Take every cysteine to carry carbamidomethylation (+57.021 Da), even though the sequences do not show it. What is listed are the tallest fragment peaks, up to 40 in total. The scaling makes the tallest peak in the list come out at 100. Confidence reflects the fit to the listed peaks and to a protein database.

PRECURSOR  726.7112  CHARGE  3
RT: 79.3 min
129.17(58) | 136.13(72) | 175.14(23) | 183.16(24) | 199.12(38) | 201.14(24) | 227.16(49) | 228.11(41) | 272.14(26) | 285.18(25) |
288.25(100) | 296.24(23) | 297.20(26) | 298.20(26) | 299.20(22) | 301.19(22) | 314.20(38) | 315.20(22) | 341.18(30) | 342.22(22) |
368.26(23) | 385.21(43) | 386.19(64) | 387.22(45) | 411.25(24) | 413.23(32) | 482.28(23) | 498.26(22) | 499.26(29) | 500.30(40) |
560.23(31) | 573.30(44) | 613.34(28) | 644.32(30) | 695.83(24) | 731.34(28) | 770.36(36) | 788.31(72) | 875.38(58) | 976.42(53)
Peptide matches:
1) VGQQFPLPTYATSGSAGLDLR [very high, 99%]
Monoisotopic mass: 2177.1117 Da
Share of listed intensity explained: 53%
Bonds covered: 12 of 20
Residues whose order the peaks leave open: V1-Q3, P6-L7, P8-A11, G17-D19
What each peak is: 129.17 -> a2; 136.13 -> imm Y; 175.14 -> y1; 285.18 -> b3; 288.25 -> y2; 385.21 -> y3-H2O or a4; 413.23 -> b4; 498.26 -> y4-H2O; 499.26 -> y4-NH3; 560.23 -> b5; 573.30 -> y5; 644.32 -> y6; 695.83 -> b13^2 or y14-H2O^2; 731.34 -> y7; 770.36 -> b7; 788.31 -> y8; 875.38 -> y9; 976.42 -> y10

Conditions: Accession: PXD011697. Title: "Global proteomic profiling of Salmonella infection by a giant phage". The sample was taken from Salmonella phage SPN3US. Sample conditions: material: cells; medium: M9CA medium with glucose. Cleavage enzyme: trypsin. Instrument: Orbitrap Fusion Lumos. Fragment masses are of low resolution, good to about 0.5 m/z.